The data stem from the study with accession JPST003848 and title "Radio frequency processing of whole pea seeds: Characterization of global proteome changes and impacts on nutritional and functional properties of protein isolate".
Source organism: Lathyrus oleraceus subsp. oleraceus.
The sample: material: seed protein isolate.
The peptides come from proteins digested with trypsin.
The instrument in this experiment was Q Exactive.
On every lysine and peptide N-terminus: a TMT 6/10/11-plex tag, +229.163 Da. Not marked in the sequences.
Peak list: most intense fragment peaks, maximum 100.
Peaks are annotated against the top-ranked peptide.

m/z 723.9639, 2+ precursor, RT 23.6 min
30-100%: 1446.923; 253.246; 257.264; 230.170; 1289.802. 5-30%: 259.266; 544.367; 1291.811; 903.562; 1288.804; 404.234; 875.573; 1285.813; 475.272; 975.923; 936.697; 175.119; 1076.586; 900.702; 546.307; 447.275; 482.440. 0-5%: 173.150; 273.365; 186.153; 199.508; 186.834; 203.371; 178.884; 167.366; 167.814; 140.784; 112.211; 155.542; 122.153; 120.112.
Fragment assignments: {"544.367": "y3 +PAK", "404.234": "b2 +SS", "475.272": "b3 +A", "546.307": "b4 +A", "903.562": "b5 +K", "447.275": "a3", "875.573": "a5", "1446.923": "precursor", "230.170": "tag ion"}
Proposed peptide: SSAAKPAK, 0.90
Formula: C56[13C]12H118N13[15N]3O17 | Neutral mass: 1445.913 Da